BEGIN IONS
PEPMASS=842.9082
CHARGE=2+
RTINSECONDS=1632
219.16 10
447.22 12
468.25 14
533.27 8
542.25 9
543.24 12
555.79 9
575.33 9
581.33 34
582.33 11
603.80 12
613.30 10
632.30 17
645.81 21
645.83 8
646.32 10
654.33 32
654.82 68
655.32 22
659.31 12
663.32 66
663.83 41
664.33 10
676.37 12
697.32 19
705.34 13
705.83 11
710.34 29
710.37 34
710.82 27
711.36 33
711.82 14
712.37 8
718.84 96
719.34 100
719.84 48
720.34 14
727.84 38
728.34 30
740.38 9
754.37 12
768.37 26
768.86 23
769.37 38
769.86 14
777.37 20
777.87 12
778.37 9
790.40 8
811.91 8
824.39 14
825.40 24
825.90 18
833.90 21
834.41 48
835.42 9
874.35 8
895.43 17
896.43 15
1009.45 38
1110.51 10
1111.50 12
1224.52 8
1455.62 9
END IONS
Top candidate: [Gln->pyro-Glu]-QREALENANTNTEVL
Estimated confidence: confident
Mods: cyclisation to pyroglutamate on the N-terminus | Chemical formula: C69H113N21O28 | Intensity explained: 27% | Bonds covered: 11 of 14 | From protein: Charged multivesicular body protein 4b (CHMP4B, Q9H444) | Organism: Homo sapiens | Precursor neutral mass: 1683.802 Da
Explained peaks: b4 468.25 | b10^2 555.79 | y5 575.33 | b5 581.33 | b5 iso1 582.33 | y6-NH3 659.31 | b12^2 663.32 | y6 676.37 | b6 710.37 | b13^2 727.84 | b14^2 777.37 | y7 790.40 | b7 824.39 | precursor-H2O^2 833.90 | b8 895.43 | b9 1009.45 | b10 1110.51 | b11 1224.52

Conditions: Sampled organism(s): Homo sapiens. Enzyme used for proteolysis: chymotrypsin. Measurements were performed with timsTOF Pro 2 as the instrument. Fragments were measured at unit resolution, so match them within 0.5 m/z.